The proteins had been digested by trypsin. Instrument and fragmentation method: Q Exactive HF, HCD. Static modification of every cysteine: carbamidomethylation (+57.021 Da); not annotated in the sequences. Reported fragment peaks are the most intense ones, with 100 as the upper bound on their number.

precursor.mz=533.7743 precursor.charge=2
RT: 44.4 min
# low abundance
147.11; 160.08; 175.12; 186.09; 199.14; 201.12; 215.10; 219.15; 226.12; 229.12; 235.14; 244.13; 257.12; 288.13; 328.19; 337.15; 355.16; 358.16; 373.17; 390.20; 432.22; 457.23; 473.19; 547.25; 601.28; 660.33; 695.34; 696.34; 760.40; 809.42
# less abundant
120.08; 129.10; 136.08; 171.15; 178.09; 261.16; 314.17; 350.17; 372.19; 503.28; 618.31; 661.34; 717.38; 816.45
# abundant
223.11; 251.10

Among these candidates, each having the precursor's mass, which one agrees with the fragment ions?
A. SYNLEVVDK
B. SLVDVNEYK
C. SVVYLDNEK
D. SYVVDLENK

D (SYVVDLENK). b and y ions that find a matching peak: 3 for A, 2 for B, 3 for C and 9 for D.

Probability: 0.99
Fragment matches: 129.10 (y1-H2O) | 136.08 (imm. Y) | 147.11 (y1) | 171.15 (int. VV-CO) | 199.14 (int. VV) | 201.12 (int. DL-CO) | 215.10 (int. VD) | 223.11 (a2) | 229.12 (int. DL) | 244.13 (y2-NH3) | 251.10 (b2) | 261.16 (y2) | 314.17 (int. VVD) | 328.19 (int. VDL) | 350.17 (b3) | 358.16 (int. DLE) | 372.19 (y3-H2O) | 373.17 (y3-NH3) | 390.20 (y3) | 457.23 (int. VDLE) | 503.28 (y4) | 601.28 (y5-NH3) | 618.31 (y5) | 717.38 (y6) | 816.45 (y7)